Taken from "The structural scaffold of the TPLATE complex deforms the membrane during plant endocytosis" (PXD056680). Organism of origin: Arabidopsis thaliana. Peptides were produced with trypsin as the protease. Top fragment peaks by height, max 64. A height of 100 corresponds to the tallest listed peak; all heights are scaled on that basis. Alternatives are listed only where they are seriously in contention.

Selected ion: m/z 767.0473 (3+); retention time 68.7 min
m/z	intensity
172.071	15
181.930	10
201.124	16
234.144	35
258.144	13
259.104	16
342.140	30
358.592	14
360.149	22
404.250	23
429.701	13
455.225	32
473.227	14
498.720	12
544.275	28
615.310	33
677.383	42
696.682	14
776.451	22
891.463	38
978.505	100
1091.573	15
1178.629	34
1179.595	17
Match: [Carbamidomethyl]-SNTIAASSSSSASISDVSSVAVSK
Assignment confidence: 70%
Neutral mass: 2298.120 Da
What each peak is: 234.144 = y2; 404.250 = y4; 677.383 = y7; 776.451 = y8; 891.463 = y9; 978.505 = y10; 1091.573 = y11; 1178.629 = y12; 259.104 = b2; 360.149 = b3; 473.227 = b4; 544.275 = b5; 615.310 = b6; 342.140 = b3-H2O; 455.225 = b4-H2O; 201.124 = int(SI); 258.144 = int(SVA)